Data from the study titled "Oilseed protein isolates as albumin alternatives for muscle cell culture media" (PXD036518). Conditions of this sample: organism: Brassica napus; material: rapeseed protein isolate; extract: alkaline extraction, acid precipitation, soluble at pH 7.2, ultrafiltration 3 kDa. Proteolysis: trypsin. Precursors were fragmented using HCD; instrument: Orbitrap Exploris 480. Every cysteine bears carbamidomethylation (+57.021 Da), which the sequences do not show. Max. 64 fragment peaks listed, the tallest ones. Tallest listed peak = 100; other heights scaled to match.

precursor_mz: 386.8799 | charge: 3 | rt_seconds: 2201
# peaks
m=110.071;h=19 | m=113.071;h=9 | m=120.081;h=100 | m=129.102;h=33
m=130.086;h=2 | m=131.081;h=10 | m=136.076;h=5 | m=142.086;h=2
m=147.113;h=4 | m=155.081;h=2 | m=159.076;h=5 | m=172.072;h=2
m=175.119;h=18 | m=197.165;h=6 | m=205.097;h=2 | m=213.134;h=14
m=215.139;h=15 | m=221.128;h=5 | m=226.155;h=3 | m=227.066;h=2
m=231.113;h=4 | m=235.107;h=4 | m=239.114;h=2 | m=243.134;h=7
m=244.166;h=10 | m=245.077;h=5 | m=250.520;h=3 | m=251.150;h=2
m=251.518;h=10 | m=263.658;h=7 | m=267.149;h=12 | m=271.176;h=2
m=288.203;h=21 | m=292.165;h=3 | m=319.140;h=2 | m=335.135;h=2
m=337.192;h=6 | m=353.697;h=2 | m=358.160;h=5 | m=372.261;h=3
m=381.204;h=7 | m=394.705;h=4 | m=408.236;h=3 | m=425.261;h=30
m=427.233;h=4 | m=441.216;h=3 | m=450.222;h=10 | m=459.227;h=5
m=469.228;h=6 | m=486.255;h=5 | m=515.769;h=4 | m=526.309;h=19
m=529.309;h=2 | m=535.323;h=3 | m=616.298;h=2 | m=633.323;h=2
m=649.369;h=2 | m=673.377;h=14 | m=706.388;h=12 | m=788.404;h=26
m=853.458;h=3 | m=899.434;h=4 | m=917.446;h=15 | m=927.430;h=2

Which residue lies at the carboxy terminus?
The residue is arginine (R).

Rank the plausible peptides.
1. KLEDFTHLR - 99%

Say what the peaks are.
175.119 is y1 | 288.203 is y2 | 425.261 is y3 | 213.134 is y3^2+ | 526.309 is y4 | 263.658 is y4^2+ | 673.377 is y5 | 337.192 is y5^2+ | 788.404 is y6 | 394.705 is y6^2+ | 917.446 is y7 | 459.227 is y7^2+ | 515.769 is y8^2+ | 486.255 is b4 | 633.323 is b5 | 271.176 is y2-NH3 | 408.236 is y3-NH3 | 899.434 is y7-H2O | 450.222 is y7-H2O^2+ | 469.228 is b4-NH3 | 616.298 is b5-NH3 | 381.204 is prec-NH3^3+ | 215.139 is int LE-CO | 227.066 is int ED-H2O | 239.114 is int TH | 243.134 is int LE | 245.077 is int ED | 251.150 is int HL | 358.160 is int LED | 110.071 is Imm-H | 120.081 is Imm-F

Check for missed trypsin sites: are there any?
1, C-terminal to K1.

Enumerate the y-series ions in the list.
y1, y2, y3, y4, y5, y6, y7 and y8.

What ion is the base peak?
The annotation at m/z 120.081 is Imm-F, which stands for the immonium ion of phenylalanine.

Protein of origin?
Cysteine proteinase inhibitor (HID58_089286, A0ABQ7XYJ4, Brassica napus), residues 94 to 102 (other genes whose proteins hold it: 2).